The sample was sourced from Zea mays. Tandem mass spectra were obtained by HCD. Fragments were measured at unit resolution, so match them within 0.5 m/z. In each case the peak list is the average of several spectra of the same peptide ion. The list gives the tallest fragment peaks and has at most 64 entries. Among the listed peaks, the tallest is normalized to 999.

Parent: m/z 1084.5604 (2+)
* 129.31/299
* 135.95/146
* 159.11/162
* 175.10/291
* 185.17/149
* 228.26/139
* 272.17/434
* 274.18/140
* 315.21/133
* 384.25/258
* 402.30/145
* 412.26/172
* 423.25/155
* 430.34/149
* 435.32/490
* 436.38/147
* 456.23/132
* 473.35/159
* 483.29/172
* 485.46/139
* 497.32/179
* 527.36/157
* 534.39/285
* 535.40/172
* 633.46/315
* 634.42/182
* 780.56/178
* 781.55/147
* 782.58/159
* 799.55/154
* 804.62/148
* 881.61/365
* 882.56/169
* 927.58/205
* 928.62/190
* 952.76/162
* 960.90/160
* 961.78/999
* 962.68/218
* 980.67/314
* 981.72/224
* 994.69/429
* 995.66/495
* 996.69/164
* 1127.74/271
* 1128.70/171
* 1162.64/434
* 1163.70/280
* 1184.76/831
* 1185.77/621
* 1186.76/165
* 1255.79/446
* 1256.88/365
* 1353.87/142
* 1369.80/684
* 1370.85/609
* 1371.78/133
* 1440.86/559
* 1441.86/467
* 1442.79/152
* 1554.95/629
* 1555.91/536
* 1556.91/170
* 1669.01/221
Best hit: GVSADALNANAGFVTFVVYPR
ID confidence: 99%
Not ruled out: none
Modifications: none; Theoretical neutral mass: 2167.1062 Da; Order not fixed by the main ion series: G1-A4, A6-L7
What each peak is:
* 129.31/299 [a(2)]
* 135.95/146 [none]
* 159.11/162 [none]
* 175.10/291 [y(1)]
* 185.17/149 [none]
* 228.26/139 [none]
* 272.17/434 [y(2)]
* 274.18/140 [none]
* 315.21/133 [b(4)]
* 384.25/258 [none]
* 402.30/145 [a(5)]
* 412.26/172 [b(5)-H2O]
* 423.25/155 [none]
* 430.34/149 [b(5)]
* 435.32/490 [y(3)]
* 436.38/147 [y(3) isotope]
* 456.23/132 [none]
* 473.35/159 [a(6)]
* 483.29/172 [b(6)-H2O]
* 485.46/139 [none]
* 497.32/179 [none]
* 527.36/157 [none]
* 534.39/285 [y(4)]
* 535.40/172 [none]
* 633.46/315 [y(5)]
* 634.42/182 [none]
* 780.56/178 [y(6)]
* 781.55/147 [none]
* 782.58/159 [b(9)-NH3]
* 799.55/154 [b(9)]
* 804.62/148 [none]
* 881.61/365 [y(7)]
* 882.56/169 [y(7) isotope]
* 927.58/205 [y(17)²⁺]
* 928.62/190 [none]
* 952.76/162 [none]
* 960.90/160 [none]
* 961.78/999 [none]
* 962.68/218 [none]
* 980.67/314 [y(8)]
* 981.72/224 [y(8) isotope]
* 994.69/429 [none]
* 995.66/495 [none]
* 996.69/164 [none]
* 1127.74/271 [y(9)]
* 1128.70/171 [y(9) isotope]
* 1162.64/434 [none]
* 1163.70/280 [none]
* 1184.76/831 [y(10)]
* 1185.77/621 [y(10) isotope]
* 1186.76/165 [none]
* 1255.79/446 [y(11)]
* 1256.88/365 [y(11) isotope]
* 1353.87/142 [none]
* 1369.80/684 [y(12)]
* 1370.85/609 [y(12) isotope]
* 1371.78/133 [none]
* 1440.86/559 [y(13)]
* 1441.86/467 [y(13) isotope]
* 1442.79/152 [none]
* 1554.95/629 [y(14)]
* 1555.91/536 [y(14) isotope]
* 1556.91/170 [none]
* 1669.01/221 [none]